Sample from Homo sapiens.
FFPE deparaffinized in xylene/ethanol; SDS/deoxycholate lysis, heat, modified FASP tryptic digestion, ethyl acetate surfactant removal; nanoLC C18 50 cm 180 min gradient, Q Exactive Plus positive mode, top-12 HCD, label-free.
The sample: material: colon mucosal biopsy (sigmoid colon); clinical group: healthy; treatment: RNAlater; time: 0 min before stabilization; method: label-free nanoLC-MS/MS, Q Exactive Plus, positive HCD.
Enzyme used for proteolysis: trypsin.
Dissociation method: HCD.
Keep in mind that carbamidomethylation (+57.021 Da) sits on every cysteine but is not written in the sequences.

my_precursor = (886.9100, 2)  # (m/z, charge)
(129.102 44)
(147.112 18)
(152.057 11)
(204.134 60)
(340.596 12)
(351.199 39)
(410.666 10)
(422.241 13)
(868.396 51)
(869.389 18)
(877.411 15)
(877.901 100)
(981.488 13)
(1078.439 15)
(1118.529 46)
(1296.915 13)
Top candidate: QFN(deam)YTHICAGASAFGK
Assignment confidence: low, 55%
Close rivals: QFNYTHICAGASAFGK via the M+1 peak - very low, 25%; Q(deam)FNYTHICAGASAFGK - very low, 15%
Observed mass: 1771.805 Da
Matched peaks (top candidate):
(129.102 44) y1-H2O
(147.112 18) y1
(152.057 11) ?
(204.134 60) y2
(340.596 12) ?
(351.199 39) y3
(410.666 10) ?
(422.241 13) y4
(868.396 51) y9
(869.389 18) ?
(877.411 15) ?
(877.901 100) precursor-H2O^2
(981.488 13) y10
(1078.439 15) ?
(1118.529 46) y11
(1296.915 13) ?